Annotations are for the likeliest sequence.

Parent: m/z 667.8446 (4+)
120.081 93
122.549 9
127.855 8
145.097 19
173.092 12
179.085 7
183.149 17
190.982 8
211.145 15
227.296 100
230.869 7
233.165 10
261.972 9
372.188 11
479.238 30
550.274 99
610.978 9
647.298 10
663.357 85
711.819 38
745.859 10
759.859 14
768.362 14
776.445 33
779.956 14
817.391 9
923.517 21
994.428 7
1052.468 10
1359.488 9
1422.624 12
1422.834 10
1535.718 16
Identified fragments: 479.238 -> y3, 550.274 -> y4, 663.357 -> y5, 776.445 -> y6, 923.517 -> y7, 173.092 -> b2, 372.188 -> b4, 647.298 -> b11++, 1422.624 -> b12, 711.819 -> b12++, 1535.718 -> b13, 768.362 -> b13++, 145.097 -> a2, 183.149 -> int LP-CO, 211.145 -> int LP, 120.081 -> imm(F)
Peptide call: TAQALM[Oxidation]DFNREELPLFILANW[Trp->Kynurenin]R
Match confidence: about even, 40%
Next best: something unlisted (about even, 60%)
Precursor neutral mass: 2667.349 Da

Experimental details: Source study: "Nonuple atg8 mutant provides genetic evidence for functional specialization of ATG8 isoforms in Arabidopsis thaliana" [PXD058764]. The sample material stems from Arabidopsis thaliana. Conditions of this sample: strain: Col-0; material: seedlings, 7-day-old; extract: streptavidin pull-down of biotinylated proteins, on-bead trypsin digest. The enzyme used for digestion was trypsin. Instrument = Orbitrap Exploris 480; fragmentation = HCD.